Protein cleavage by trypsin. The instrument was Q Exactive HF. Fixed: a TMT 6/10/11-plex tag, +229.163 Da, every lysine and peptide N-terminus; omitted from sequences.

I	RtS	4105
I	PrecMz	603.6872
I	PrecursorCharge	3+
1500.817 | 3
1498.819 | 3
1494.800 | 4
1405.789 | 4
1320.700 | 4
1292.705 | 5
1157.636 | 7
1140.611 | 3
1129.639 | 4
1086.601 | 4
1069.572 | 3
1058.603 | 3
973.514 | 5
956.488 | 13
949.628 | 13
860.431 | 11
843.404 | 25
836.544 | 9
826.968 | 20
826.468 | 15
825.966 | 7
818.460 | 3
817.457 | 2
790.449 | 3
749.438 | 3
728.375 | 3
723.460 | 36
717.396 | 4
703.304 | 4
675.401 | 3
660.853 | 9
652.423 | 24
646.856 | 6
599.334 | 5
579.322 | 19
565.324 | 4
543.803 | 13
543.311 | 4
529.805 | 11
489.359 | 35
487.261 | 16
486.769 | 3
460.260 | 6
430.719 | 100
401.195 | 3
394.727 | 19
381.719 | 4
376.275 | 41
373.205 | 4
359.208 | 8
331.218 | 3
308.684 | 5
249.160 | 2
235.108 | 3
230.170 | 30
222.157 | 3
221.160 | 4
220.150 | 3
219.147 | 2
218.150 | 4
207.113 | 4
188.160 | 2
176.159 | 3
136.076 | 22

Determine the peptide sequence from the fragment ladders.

The 3+ precursor at m/z 603.6872 corresponds to a neutral mass of 1808.040 Da.

y ladder, read from the C-terminal end, beginning with water plus a proton (19.018):
y1 376.275: +357.257 = K(+229.16)
y2 489.359: +113.084 = L/I
y3 652.423: +163.064 = Y
y4 723.460: +71.037 = A
y5 836.544: +113.084 = L/I
y6 949.628: +113.084 = L/I
Last y -> MH+ (whole peptide): 859.42 = a stretch of undetermined residues

b-ion ladder, read starting at the N-terminus, from a single proton (1.007):
b1 331.218: +330.211 = T with the terminal +229.16
b2 460.260: +129.042 = E
b 860.431: +400.171 = a stretch of undetermined residues
b 973.514: +113.083 = L/I
b 1086.601: +113.087 = L/I
b 1157.636: +71.035 = A
b 1320.700: +163.064 = Y
From the final b ion to the whole peptide (MH+ minus water): 470.34 = a mass that would fit K(+229.16) + L/I

Result: TE<gap 400.171>LLAYLK, incomplete where a mass is shown. I and L are not distinguished.

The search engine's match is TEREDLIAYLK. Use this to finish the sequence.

400.171 Da is RED, whose residues add up to 400.171.
The whole peptide comes to 1808.045 Da, against 1808.040 measured.

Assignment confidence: almost certain, 99%
Peak identities:
376.275,y1+
489.359,y2+
652.423,y3+
723.460,y4+
836.544,y5+
949.628,y6+
675.401,y9++
331.218,b1+
460.260,b2+
308.684,b3++
373.205,b4++
860.431,b5+
430.719,b5++
973.514,b6+
487.261,b6++
1086.601,b7+
543.803,b7++
1157.636,b8+
579.322,b8++
1320.700,b9+
660.853,b9++
717.396,b10++
599.334,b3-NH3+
728.375,b4-NH3+
843.404,b5-NH3+
956.488,b6-NH3+
1069.572,b7-NH3+
1140.611,b8-NH3+
1058.603,a7+
1129.639,a8+
1292.705,a9+
207.113,AY-CO internal
235.108,AY internal
136.076,immonium Y
230.170,whole tag